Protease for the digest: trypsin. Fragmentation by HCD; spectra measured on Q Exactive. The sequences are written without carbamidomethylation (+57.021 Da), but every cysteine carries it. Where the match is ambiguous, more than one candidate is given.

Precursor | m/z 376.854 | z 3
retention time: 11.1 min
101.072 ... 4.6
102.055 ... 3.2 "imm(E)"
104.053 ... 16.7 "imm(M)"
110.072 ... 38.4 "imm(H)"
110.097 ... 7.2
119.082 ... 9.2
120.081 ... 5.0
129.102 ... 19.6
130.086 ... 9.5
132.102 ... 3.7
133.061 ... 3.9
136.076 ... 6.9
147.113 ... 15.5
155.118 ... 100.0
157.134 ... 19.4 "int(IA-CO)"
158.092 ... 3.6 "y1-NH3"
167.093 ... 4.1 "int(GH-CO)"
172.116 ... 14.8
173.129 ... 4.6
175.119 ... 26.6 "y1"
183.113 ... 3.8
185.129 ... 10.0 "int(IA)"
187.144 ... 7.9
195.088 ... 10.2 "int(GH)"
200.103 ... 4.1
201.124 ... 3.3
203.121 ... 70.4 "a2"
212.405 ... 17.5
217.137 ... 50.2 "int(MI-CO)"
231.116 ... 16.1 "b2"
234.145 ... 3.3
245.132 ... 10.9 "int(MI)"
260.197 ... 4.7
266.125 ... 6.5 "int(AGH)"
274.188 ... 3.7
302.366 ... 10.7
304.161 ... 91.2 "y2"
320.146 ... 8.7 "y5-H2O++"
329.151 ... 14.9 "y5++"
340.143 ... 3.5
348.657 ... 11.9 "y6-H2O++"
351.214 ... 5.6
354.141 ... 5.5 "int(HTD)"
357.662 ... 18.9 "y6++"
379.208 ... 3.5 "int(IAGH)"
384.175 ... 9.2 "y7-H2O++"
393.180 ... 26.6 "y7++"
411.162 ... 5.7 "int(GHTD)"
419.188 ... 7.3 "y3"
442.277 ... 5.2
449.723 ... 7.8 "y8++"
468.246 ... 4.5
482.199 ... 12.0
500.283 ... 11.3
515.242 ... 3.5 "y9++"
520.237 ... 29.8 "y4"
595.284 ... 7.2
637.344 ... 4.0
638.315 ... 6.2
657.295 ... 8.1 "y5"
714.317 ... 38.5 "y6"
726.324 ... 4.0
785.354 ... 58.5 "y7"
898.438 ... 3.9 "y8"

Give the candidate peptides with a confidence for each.
- VMIAGHTDER - 0.99

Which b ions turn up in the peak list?
b2.

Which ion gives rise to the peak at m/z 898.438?
The m/z 898.438 peak is y8, meaning the last 8 residues (IAGHTDER), charge 1+.

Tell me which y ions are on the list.
y1, y2, y3, y4, y5, y6, y7, y8 and y9.

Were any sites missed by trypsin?
None.